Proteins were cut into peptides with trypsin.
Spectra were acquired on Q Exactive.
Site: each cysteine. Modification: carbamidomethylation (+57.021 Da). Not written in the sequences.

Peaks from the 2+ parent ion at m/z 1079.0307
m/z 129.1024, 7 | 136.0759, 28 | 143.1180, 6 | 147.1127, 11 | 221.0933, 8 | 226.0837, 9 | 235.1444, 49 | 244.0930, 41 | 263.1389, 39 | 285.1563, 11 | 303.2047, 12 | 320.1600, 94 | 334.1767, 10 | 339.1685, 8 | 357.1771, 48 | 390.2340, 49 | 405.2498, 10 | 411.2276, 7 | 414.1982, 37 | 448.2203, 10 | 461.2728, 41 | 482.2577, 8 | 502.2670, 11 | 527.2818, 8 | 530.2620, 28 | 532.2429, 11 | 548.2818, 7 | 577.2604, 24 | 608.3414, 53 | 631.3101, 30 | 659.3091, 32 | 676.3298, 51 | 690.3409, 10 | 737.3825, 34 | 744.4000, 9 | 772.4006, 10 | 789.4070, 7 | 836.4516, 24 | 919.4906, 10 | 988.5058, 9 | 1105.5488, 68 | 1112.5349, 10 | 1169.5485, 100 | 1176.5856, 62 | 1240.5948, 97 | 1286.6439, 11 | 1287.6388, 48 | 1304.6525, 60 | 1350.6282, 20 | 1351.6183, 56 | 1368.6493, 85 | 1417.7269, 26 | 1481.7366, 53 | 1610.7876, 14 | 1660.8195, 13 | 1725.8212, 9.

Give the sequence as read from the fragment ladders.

Given a precursor m/z of 1079.0307 and a charge of 2+, the neutral mass equals 2156.047 Da.

Stepping through the y ions from the C-terminus, beginning from water plus a proton (19.018):
y1 147.1127: +128.0949 = K
y 303.2047: +156.0920 = a gap that fits R, or G + V (order open)
y 390.2340: +87.0293 = S
y 461.2728: +71.0388 = A
y 608.3414: +147.0686 = F
y 737.3825: +129.0411 = E
y 836.4516: +99.0691 = V
y 1112.5349: +276.0833 = a gap that fits E + M(+15.99) (order open)
y 1169.5485: +57.0136 = G
y 1240.5948: +71.0463 = A
y 1368.6493: +128.0545 = Q
y 1481.7366: +113.0873 = L/I
y 1610.7876: +129.0510 = E
Mass difference, last y ion to MH+: 546.27 = a stretch of undetermined residues

Starting from a proton (1.007), the b series reads from the N-terminus:
b2 263.1389: +262.1316 = a gap that fits V + Y (order open)
b3 320.1600: +57.0211 = G
b 676.3298: +356.1698 = a stretch of undetermined residues
b 789.4070: +113.0772 = L/I
b 988.5058: +199.0988 = a gap that fits A + Q (order open)

Joining the ladders at b 320.1600 and y 1610.7876: 227.11 = a gap that fits L/I + N, or Q + V (order open)

What the steps support is <262.1316>G<227.11>ELQAG<276.0833>VEFAS<156.0920>K; they leave the rest open. L stands for leucine or isoleucine, which have the same mass.

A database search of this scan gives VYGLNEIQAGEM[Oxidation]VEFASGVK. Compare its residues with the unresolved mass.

- VY: calculated 262.132, observed 262.1316
- LN: calculated 227.127, observed 227.11
- EM[Oxidation]: calculated 276.078, observed 276.0833
- GV: calculated 156.090, observed 156.0920
Whole peptide: calculated 2156.046 Da, measured 2156.047.

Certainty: almost certain
Peak identities: 147.1127 = y1; 303.2047 = y3; 390.2340 = y4; 461.2728 = y5; 608.3414 = y6; 737.3825 = y7; 836.4516 = y8; 1112.5349 = y10; 1169.5485 = y11; 1240.5948 = y12; 1368.6493 = y13; 1481.7366 = y14; 1610.7876 = y15; 263.1389 = b2; 320.1600 = b3; 676.3298 = b6; 789.4070 = b7; 988.5058 = b9; 129.1024 = y1-H2O; 919.4906 = y9-CH4SO; 1105.5488 = y11-CH4SO; 1176.5856 = y12-CH4SO; 1304.6525 = y13-CH4SO; 1350.6282 = y13-H2O; 1351.6183 = y13-NH3; 1417.7269 = y14-CH4SO; 1660.8195 = y16-CH4SO; 530.2620 = b5-NH3; 659.3091 = b6-NH3; 235.1444 = a2; 221.0933 = int YG; 226.0837 = int NE-H2O; 244.0930 = int NE; 285.1563 = int GLN; 334.1767 = int YGL; 339.1685 = int LNE-H2O; 357.1771 = int LNE; 414.1982 = int GLNE; 448.2203 = int YGLN; 136.0759 = immonium Y